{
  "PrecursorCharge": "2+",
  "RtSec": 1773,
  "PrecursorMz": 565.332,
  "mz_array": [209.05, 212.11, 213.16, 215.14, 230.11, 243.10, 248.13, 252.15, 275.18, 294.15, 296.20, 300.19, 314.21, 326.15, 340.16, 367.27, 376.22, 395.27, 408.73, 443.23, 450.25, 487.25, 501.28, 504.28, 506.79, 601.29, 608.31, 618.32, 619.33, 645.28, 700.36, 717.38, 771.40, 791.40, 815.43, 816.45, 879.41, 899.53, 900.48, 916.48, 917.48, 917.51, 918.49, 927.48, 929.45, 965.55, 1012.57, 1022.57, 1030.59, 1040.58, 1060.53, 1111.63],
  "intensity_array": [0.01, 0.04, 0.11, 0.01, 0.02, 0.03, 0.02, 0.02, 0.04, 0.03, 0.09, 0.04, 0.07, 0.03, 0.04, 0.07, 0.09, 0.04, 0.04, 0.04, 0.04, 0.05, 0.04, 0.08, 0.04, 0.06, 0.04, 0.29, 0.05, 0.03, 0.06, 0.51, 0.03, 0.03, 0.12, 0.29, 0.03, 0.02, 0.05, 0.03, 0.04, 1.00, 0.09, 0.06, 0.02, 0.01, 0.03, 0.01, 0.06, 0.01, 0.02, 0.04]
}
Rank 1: VLTVVNQTQK
Match confidence: 99%
Mods: none
Monoisotopic mass: 1128.6503 Da
Matched intensity: 74%
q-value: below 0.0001
Observed mass: 1128.649 Da
Order not shown by the fragments: T8-K10
Explained peaks: 917.51 -> y8 | 717.38 -> y6 | 618.32 -> y5 | 816.45 -> y7 | 213.16 -> b2 | 296.20 -> b3-H2O | 376.22 -> y3 | 504.28 -> y4 | 314.21 -> b3 | 601.29 -> y5-NH3 | 700.36 -> y6-NH3 | 1030.59 -> y9 | 487.25 -> y4-NH3 | 900.48 -> y8-NH3 | 450.25 -> y8-H2O^2 | 408.73 -> y7^2 | 300.19 -> internal-TVV | 395.27 -> b4-H2O | 506.79 -> y9-H2O^2 | 1012.57 -> y9-H2O | 230.11 -> internal-QT | 215.14 -> internal-LT | 965.55 -> b9-H2O

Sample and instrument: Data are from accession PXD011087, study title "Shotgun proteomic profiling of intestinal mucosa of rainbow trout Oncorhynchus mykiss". Material from Oncorhynchus mykiss was analysed. The sample: material: posterior intestinal mucosa; treatment: Yersinia ruckeri biotype 2 (A7959-11) bath exposure; time: 3 days post exposure; extract: FASP tryptic digest. Digestion: trypsin. MS/MS acquired on TripleTOF 5600.